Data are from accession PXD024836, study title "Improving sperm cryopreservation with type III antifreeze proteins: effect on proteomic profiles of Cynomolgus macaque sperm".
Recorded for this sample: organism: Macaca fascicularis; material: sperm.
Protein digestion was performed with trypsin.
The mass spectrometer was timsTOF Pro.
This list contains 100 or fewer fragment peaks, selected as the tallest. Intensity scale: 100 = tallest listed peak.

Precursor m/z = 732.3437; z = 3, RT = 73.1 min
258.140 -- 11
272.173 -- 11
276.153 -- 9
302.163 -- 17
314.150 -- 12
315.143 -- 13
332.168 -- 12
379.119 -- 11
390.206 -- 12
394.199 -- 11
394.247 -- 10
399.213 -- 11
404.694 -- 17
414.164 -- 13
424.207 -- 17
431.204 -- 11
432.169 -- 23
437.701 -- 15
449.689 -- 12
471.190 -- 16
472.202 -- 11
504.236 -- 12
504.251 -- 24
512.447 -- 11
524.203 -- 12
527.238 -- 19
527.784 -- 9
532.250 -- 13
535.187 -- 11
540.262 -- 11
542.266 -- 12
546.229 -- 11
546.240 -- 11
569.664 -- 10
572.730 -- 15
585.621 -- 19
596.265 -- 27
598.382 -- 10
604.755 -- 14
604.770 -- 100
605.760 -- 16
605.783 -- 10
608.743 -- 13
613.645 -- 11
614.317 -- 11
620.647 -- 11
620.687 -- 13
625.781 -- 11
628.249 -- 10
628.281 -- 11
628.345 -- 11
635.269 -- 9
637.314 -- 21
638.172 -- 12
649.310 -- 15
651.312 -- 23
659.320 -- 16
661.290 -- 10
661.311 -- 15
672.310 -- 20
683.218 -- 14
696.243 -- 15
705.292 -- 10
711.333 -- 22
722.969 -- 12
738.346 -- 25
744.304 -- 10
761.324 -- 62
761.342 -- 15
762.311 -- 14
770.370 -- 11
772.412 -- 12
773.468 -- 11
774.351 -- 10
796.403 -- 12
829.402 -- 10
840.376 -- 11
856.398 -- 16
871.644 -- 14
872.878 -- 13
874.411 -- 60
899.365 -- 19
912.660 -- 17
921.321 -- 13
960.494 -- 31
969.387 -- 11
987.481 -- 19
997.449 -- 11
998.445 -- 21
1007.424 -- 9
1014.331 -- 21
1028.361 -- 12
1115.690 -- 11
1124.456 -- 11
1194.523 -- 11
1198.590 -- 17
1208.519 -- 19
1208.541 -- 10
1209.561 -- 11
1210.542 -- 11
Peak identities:
| m/z | ion |
|---|---|
| 258.140 | y2-H2O |
| 276.153 | y2 |
| 414.164 | b4-H2O |
| 432.169 | b4 |
| 449.689 | y7++ |
| 504.251 | y4 |
| 527.238 | b5-H2O |
| 596.265 | y10-NH3++ |
| 604.770 | y10++ |
| 628.281 | b6-H2O |
| 651.312 | y5 |
| 661.311 | y11++ |
| 738.346 | y6 |
| 744.304 | b7-NH3 |
| 761.324 | b7 |
| 856.398 | b8-H2O |
| 874.411 | b8 |
| 987.481 | b9 |
| 997.449 | y8 |
| 1198.590 | b11 |
| 1208.541 | y10 |
Candidate peptides:
1. SQDTITDLLPNVC(+57.02)SFPMEK	very high, 99%
Modified residues: carbamidomethylation on C13; Chemical formula: C94H151N23O33S2; Mass error: -8.8 ppm; Bond coverage: 10 of 18; Peptide ends: one end was not made by the enzyme; Stretches of unproven order: S1-T4, I5-D7, P10-N11, P16-M17, E18-K19